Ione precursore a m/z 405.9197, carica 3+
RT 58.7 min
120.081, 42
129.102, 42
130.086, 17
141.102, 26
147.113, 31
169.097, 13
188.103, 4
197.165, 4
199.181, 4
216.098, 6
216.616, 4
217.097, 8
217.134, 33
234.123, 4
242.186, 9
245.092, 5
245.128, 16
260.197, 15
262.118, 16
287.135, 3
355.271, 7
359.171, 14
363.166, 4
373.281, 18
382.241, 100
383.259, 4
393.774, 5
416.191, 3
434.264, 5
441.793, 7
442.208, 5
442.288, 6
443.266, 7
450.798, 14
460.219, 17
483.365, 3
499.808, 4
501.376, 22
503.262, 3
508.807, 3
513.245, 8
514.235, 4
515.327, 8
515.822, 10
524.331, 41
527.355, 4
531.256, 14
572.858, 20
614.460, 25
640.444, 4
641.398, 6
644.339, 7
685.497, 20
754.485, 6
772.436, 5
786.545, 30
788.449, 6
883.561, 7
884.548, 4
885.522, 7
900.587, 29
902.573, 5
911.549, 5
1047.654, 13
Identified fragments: 147.113 -> y1 | 260.197 -> y2 | 373.281 -> y3 | 501.376 -> y4 | 614.460 -> y5 | 685.497 -> y6 | 786.545 -> y7 | 393.774 -> y7++ | 900.587 -> y8 | 450.798 -> y8++ | 1047.654 -> y9 | 524.331 -> y9++ | 572.858 -> y10++ | 382.241 -> y10+++ | 169.097 -> b2 | 531.256 -> b5 | 129.102 -> y1-H2O | 130.086 -> y1-NH3 | 242.186 -> y2-H2O | 355.271 -> y3-H2O | 483.365 -> y4-H2O | 883.561 -> y8-NH3 | 441.793 -> y8-H2O++ | 442.288 -> y8-NH3++ | 515.327 -> y9-H2O++ | 515.822 -> y9-NH3++ | 513.245 -> b5-H2O | 141.102 -> a2 | 503.262 -> a5 | 188.103 -> NT-CO internal | 216.098 -> NT internal | 217.134 -> PF-CO internal | 234.123 -> FN-CO internal | 245.128 -> PF internal | 262.118 -> FN internal | 287.135 -> NTA internal | 359.171 -> PFN internal | 363.166 -> FNT internal | 460.219 -> PFNT internal | 644.339 -> PFNTAL internal | 120.081 -> immonium F
Candidate sequences:
#1 APFNTALKLLK (99%)
Elemental formula: C58H98N14O14
Monoisotopic mass: 1214.7387 Da
Precursor mass error: -1.2 ppm
Matched intensity: 86%
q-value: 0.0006
Protein: Aminoacyl tRNA synthase complex-interacting multifunctional protein 2 (AIMP2, Q13155)
Residues: 310-320
Species: Homo sapiens

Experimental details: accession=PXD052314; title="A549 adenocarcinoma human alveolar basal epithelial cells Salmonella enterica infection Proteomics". Species listed for the study: Escherichia coli and Homo sapiens. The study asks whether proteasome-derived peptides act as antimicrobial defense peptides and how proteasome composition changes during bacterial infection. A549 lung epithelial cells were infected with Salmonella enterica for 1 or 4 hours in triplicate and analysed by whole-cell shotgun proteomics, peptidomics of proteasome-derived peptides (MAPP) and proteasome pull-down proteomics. Recorded for this sample: strain: A549; material: cells. No enzymatic digestion preceded the measurement of these peptides. The peptide ions were fragmented by HCD; the mass spectrometer was Orbitrap Exploris 480.